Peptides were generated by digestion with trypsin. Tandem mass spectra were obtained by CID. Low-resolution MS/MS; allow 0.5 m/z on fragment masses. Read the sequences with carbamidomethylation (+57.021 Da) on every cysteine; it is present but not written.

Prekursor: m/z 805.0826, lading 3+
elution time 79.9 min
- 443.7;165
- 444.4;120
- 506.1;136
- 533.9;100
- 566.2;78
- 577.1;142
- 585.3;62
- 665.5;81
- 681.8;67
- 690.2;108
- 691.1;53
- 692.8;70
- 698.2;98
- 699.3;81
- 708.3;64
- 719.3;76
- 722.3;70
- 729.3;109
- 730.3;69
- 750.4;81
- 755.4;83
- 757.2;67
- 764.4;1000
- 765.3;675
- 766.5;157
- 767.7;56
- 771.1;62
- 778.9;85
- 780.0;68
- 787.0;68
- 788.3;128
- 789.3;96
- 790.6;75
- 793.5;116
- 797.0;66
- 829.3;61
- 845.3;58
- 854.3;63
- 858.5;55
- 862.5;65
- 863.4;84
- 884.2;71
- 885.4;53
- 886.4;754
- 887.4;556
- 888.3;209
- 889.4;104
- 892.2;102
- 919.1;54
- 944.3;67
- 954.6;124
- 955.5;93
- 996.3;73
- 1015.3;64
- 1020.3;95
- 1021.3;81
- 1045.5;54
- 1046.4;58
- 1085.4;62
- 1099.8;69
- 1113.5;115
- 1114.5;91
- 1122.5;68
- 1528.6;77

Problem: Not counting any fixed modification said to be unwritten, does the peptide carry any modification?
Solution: No modifications to list.

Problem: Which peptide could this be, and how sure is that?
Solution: AVGEDILDATVSENLPVLATEEK (confident)

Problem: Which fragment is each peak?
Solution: b15²⁺ = 764.4; y8 = 886.4; y8²⁺ = 443.7; y5 = 577.1; y4 = 506.1; b19²⁺ = 954.6; y10 = 1113.5; y6 = 690.2; b11-H2O²⁺ = 533.9; b7 = 698.2; y10 isotope = 1114.5; b15-H2O²⁺ = 755.4; y12²⁺ = 665.5; b9 = 884.2; b17²⁺ = 862.5; b6 = 585.3; y16²⁺ = 858.5; b18²⁺ = 919.1; y6 isotope = 691.1

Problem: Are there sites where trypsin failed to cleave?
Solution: Zero missed sites.

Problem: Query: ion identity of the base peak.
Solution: The ion b15²⁺ accounts for m/z 764.4: the first 15 residues (AVGEDILDATVSENL), charge 2+.

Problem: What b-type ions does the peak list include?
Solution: b6, b7, b9, b15, b17, b18 and b19.

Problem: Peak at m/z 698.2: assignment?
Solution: You are looking at b7 at m/z 698.2, which corresponds to the first 7 residues (AVGEDIL), charge 1+.